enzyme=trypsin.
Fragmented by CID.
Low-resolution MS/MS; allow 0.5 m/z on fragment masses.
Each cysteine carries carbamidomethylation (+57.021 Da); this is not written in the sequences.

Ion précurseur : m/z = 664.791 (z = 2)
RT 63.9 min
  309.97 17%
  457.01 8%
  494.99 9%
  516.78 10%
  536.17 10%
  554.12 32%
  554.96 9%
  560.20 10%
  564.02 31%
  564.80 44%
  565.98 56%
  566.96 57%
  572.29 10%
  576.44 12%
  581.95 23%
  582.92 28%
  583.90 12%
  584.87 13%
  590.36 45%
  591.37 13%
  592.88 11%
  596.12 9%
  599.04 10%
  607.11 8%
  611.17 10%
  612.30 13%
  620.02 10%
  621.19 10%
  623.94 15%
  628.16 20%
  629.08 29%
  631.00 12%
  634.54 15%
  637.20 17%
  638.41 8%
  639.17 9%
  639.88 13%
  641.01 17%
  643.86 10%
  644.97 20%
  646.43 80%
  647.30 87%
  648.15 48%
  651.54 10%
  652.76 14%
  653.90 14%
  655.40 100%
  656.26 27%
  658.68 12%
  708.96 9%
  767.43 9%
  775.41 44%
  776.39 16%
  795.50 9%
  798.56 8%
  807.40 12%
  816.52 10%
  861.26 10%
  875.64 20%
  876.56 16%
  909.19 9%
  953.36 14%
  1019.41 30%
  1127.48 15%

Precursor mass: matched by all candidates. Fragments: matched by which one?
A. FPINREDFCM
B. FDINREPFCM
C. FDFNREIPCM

The answer is B.

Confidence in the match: very strong, 99%
Peak identities: 309.97 -> y2, 457.01 -> y3, 536.17 -> y4-H2O, 554.12 -> y4, 554.96 -> y4 isotope, 590.36 -> b9^2+, 628.16 -> b5-H2O, 655.40 -> precursor-H2O^2+, 775.41 -> b6, 776.39 -> b6 isotope, 953.36 -> y7, 1019.41 -> b8